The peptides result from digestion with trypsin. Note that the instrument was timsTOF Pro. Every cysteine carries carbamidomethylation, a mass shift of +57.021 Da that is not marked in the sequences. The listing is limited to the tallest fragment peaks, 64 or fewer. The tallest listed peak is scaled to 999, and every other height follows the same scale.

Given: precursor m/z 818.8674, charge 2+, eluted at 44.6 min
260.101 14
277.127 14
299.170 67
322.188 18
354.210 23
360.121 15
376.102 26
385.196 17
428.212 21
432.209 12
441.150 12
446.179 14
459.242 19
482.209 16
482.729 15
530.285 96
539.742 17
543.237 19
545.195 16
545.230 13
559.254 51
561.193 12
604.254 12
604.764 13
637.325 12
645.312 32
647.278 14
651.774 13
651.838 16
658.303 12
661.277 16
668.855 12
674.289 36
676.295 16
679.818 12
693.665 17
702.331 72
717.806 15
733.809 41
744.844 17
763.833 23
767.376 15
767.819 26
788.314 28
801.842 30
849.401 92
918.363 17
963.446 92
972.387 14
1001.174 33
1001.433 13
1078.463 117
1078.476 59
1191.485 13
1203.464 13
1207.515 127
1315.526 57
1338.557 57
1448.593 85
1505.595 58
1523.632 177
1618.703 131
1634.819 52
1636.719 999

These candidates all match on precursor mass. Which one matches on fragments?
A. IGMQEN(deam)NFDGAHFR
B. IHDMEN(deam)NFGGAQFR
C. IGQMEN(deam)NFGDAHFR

Answer: C

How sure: 0.99
Assigned peaks: p = 1636.719, y13 = 1523.632, y10 = 1207.515, y4 = 530.285, y7 = 849.401, y8 = 963.446, y12-H2O = 1448.593, y6 = 702.331, b3 = 299.170, y9 = 1078.476, b12 = 1315.526, y11 = 1338.557, b5 = 559.254, y12++ = 733.809, b6 = 674.289, y5 = 645.312, b7 = 788.314, y3 = 459.242, y2 = 322.188, y9++ = 539.742, b8-NH3 = 918.363, y11-NH3++ = 661.277, y10++ = 604.254